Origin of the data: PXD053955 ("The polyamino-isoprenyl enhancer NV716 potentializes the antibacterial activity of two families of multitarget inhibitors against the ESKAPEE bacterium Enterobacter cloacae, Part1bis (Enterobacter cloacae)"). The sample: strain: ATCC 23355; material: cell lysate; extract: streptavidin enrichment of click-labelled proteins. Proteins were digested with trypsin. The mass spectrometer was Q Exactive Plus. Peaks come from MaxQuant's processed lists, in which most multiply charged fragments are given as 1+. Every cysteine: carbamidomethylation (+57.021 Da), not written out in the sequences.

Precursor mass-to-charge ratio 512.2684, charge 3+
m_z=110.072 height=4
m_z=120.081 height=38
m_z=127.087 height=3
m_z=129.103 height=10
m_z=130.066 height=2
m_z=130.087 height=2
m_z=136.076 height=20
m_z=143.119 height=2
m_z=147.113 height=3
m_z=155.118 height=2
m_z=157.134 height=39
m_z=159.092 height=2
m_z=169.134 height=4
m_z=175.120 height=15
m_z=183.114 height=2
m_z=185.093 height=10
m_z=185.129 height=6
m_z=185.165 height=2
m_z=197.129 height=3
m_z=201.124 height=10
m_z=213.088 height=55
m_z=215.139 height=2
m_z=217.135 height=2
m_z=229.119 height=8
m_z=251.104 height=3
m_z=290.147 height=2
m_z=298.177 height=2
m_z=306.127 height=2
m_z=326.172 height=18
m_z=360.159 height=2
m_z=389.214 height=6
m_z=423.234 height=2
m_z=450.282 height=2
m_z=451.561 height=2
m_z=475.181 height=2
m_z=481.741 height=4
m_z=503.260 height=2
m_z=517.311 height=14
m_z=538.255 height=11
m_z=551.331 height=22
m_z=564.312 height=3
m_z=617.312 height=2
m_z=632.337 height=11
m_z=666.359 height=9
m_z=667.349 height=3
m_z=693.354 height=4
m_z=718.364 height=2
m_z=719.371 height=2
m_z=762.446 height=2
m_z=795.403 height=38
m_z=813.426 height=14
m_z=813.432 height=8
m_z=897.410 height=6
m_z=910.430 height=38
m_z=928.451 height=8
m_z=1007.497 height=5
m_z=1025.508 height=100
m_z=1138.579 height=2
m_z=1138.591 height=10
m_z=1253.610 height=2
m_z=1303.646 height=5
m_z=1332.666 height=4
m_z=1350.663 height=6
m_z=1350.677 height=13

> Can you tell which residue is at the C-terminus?
Lysine, i.e. K.

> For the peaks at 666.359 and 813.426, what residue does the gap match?
Subtraction gives 147.067, which matches the residue mass of phenylalanine (F) (147.068).

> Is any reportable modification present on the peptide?
No reportable modification.

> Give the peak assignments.
Imm-F = 120.081, y1-H2O = 129.103, y1-NH3 = 130.087, y1 = 147.113, a2 = 157.134, int PD-CO = 185.093, b2 = 185.129, int DL-CO = 201.124, int PD = 213.088, int DL = 229.119, int IPD = 326.172, y3 = 450.282, int PDFD = 475.181, int PDLPD = 538.255, y4 = 551.331, y5 = 666.359, y6 = 813.426, y7 = 928.451, y8-H2O = 1007.497, y8 = 1025.508, y9 = 1138.591, y10 = 1253.610, y11-H2O = 1332.666, y11 = 1350.663

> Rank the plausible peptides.
AIPDLPDFDTFRK
Estimated probability: 0.99

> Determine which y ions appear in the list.
y1, y3, y4, y5, y6, y7, y8, y9, y10 and y11.

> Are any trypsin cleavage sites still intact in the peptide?
Yes; the enzyme missed 1, after R12.